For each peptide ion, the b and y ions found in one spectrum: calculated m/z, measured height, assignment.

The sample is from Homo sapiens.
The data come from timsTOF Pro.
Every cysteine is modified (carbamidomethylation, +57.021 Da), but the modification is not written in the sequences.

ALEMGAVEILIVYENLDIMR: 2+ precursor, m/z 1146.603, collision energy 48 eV
(419.243 788) [y3]
(534.270 671) [y4]
(573.270 285) [b6]
(672.339 525) [b7]
(761.397 299) [y6]
(801.381 905) [b8]
(890.440 336) [y7]
(914.465 649) [b9]
(1027.549 525) [b10]
(1053.503 1000) [y8]
(1140.633 394) [b11]
(1152.572 182) [y9]
(1265.656 533) [y10]
(1378.740 197) [y11]

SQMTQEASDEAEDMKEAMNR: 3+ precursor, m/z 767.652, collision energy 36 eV
(448.186 103) [b4]
(491.239 492) [y4]
(497.726 619) [y8++]
(662.287 556) [y11++]
(705.287 516) [b6]
(719.800 920) [y12++]
(763.317 825) [y13++]
(798.835 762) [y14++]
(879.418 1000) [y7]
(927.386 516) [y16++]
(977.909 468) [y17++]
(978.383 786) [b9]
(994.444 460) [y8]
(1043.430 262) [y18++]
(1323.567 254) [y11]

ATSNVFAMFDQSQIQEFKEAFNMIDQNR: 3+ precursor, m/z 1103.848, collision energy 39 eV
(374.167 448) [b4]
(417.220 517) [y3]
(473.235 759) [b5]
(519.245 1000) [y8++]
(532.247 297) [y4]
(620.304 565) [b6]
(691.341 552) [b7]
(756.867 386) [y12++]
(821.388 490) [y13++]
(822.381 614) [b8]
(885.417 710) [y14++]
(890.415 262) [y7]
(969.450 717) [b9]
(1037.483 359) [y8]
(1049.505 814) [y17++]
(1084.477 427) [b10]
(1101.512 476) [b19++]
(1108.520 297) [y9]
(1113.534 828) [y18++]
(1171.047 634) [y19++]
(1237.563 352) [y10]
(1244.582 621) [y20++]
(1310.102 545) [y21++]
(1345.620 435) [y22++]
(1389.649 441) [b24++]
(1419.155 469) [y23++]
(1468.689 303) [y24++]